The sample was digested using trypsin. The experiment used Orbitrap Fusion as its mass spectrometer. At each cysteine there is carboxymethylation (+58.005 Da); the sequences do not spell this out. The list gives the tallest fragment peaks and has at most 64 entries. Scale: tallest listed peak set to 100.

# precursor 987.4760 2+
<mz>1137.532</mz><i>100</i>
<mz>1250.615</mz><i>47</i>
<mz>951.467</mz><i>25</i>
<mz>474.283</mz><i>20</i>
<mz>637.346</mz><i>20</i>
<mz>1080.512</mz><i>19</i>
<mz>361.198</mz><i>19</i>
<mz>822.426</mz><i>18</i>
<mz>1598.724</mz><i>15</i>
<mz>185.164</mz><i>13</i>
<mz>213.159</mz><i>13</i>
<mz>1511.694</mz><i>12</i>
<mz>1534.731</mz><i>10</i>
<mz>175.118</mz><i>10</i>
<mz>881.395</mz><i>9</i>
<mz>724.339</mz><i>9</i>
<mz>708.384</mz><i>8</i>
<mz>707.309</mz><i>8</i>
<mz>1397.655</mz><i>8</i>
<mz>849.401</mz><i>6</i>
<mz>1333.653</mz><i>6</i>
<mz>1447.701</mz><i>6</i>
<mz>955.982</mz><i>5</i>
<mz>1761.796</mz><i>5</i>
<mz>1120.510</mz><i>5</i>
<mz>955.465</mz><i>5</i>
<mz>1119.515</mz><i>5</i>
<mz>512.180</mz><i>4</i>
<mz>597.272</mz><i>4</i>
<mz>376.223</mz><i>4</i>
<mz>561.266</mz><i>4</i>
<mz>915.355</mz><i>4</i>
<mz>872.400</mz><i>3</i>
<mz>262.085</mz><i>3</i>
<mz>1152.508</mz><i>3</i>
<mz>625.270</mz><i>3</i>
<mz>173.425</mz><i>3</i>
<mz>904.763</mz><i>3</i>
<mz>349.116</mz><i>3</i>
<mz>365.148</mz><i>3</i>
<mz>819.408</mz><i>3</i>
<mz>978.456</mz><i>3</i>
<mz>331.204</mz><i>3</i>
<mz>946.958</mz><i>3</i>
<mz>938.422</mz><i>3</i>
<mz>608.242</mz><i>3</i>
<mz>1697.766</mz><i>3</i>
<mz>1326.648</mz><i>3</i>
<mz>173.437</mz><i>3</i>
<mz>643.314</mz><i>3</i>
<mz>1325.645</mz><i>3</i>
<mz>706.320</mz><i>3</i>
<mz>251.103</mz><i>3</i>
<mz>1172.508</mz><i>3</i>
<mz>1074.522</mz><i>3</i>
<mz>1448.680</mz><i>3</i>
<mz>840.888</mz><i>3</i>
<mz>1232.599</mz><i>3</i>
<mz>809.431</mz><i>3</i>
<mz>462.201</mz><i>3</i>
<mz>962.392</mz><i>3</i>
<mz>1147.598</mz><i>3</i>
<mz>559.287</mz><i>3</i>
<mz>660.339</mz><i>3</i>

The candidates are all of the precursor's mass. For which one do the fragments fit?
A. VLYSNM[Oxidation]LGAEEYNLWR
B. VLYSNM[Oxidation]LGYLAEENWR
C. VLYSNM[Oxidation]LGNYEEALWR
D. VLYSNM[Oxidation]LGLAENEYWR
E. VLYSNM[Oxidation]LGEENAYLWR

The answer is E, VLYSNM[Oxidation]LGEENAYLWR. Compare the matched b and y ions: 14 for A, 13 for B, 14 for C, 13 for D and 18 for E.

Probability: 99%
Annotated peaks:
m/z 175.118: y1 +R
m/z 361.198: y2 +W
m/z 474.283: y3 +L
m/z 637.346: y4 +Y
m/z 708.384: y5 +A
m/z 822.426: y6 +N
m/z 951.467: y7 +E
m/z 1080.512: y8 +E
m/z 1137.532: y9 +G
m/z 1250.615: y10 +L
m/z 1397.655: y11 +M[Oxidation]
m/z 1511.694: y12 +N
m/z 1598.724: y13 +S
m/z 1761.796: y14 +Y
m/z 881.395: y14 2+
m/z 213.159: b2 +VL
m/z 376.223: b3 +Y
m/z 724.339: b6 +SNM[Oxidation]
m/z 1119.515: y9-H2O
m/z 1120.510: y9-NH3
m/z 1232.599: y10-H2O
m/z 1333.653: y11-CH4SO
m/z 1447.701: y12-CH4SO
m/z 1534.731: y13-CH4SO
m/z 849.401: y14-CH4SO 2+
m/z 872.400: y14-H2O 2+
m/z 559.287: b5-H2O
m/z 660.339: b6-CH4SO
m/z 706.320: b6-H2O
m/z 707.309: b6-NH3
m/z 819.408: b7-H2O
m/z 185.164: a2
m/z 251.103: YS internal
m/z 262.085: NM[Oxidation] internal
m/z 349.116: SNM[Oxidation] internal
m/z 365.148: YSN internal
m/z 462.201: SNM[Oxidation]L internal
m/z 512.180: YSNM[Oxidation] internal